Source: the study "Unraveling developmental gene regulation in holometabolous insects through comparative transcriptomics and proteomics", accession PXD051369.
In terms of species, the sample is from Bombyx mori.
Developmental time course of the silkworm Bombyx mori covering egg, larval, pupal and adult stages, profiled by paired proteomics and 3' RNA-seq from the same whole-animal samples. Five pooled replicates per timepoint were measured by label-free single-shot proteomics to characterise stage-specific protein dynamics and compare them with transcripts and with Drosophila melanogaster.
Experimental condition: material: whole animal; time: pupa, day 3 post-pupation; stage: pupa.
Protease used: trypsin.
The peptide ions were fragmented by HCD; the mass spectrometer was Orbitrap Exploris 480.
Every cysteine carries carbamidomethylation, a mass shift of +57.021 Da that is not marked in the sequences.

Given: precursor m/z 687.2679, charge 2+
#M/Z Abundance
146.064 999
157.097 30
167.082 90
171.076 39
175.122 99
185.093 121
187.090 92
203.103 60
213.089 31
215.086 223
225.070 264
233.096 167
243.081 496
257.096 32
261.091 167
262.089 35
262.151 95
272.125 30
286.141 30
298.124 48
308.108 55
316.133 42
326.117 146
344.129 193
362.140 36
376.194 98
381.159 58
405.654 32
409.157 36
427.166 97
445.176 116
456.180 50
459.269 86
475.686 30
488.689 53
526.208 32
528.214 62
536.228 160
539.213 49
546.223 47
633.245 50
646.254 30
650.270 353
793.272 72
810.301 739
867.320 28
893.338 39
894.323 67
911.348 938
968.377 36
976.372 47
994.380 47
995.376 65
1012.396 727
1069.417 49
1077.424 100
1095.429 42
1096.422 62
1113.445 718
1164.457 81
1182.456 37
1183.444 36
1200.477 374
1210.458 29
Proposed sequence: [+26.0157]-M[+15.9949]STTTCNCNSR, 0.90
Modifications: an acetaldehyde adduct on the N-terminus and oxidation on M1 | Calculated mass: 1372.5170 Da | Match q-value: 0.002
Matched peaks:
146.064 → a1+
175.122 → y1+
185.093 → TT-H2O internal
203.103 → TT internal
233.096 → a2+
243.081 → b2-H2O+
261.091 → b2+
262.151 → y2+
344.129 → b3-H2O+
362.140 → b3+
376.194 → y3+
405.654 → y6++
445.176 → b4-H2O+
456.180 → y7++
536.228 → y4+
546.223 → b5-H2O+
633.245 → y5-NH3+
650.270 → y5+
793.272 → y6-NH3+
810.301 → y6+
893.338 → y7-H2O+
894.323 → y7-NH3+
911.348 → y7+
994.380 → y8-H2O+
995.376 → y8-NH3+
1012.396 → y8+
1095.429 → y9-H2O+
1096.422 → y9-NH3+
1113.445 → y9+
1182.456 → y10-H2O+
1183.444 → y10-NH3+
1200.477 → y10+